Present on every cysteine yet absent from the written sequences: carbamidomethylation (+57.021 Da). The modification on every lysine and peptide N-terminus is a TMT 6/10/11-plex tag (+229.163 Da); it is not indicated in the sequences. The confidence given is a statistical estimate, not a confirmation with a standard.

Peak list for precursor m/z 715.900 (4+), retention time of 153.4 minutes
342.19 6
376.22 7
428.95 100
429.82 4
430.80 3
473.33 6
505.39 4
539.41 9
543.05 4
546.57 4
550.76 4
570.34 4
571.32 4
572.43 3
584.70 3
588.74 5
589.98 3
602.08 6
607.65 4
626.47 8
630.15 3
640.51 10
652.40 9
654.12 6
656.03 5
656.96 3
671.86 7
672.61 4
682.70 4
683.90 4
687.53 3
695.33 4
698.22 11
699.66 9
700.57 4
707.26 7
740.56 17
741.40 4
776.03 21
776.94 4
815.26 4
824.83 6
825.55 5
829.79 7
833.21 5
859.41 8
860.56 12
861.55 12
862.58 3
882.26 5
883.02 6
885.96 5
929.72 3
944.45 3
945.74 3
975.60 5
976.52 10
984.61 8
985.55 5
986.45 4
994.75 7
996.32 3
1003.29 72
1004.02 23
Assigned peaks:
y_1 +K 376.22
y_2 +P 473.33
y_5++ +LRN 428.95
y_10++ 740.56
y_11++ +A 776.03
y_14+++ +LNV 626.47
b_3 +PLV 539.41
b_4 +L 652.40
b_7 +CGD 984.61
b_16++ 1003.29
b_7 13C 985.55
Likeliest peptide: PLVLCGDLNVAHEEIDLRNPK (confident)
Modifications: only the fixed ones
Formula: C120[13C]8H212N32[15N]2O37S
Matched intensity: 47%
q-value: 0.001
Taxon: Homo sapiens
Neutral mass: 2859.571 Da
Order not fixed by the main ion series: P1-V3, C5-D7, L8-V10, H12-D16, L17-N19

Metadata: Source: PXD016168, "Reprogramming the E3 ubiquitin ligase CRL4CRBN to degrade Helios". Taxon: Homo sapiens. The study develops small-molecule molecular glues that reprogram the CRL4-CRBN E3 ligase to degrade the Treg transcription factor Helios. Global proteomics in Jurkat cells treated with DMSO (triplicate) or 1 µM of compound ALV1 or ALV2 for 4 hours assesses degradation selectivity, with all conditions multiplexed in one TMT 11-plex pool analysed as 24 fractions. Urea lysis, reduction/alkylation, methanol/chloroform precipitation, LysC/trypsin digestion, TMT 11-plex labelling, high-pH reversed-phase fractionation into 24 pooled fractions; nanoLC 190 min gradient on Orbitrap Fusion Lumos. Digestion: trypsin. Instrument and fragmentation method: Orbitrap Fusion Lumos, CID. Expect fragment mass errors of up to 0.5 m/z.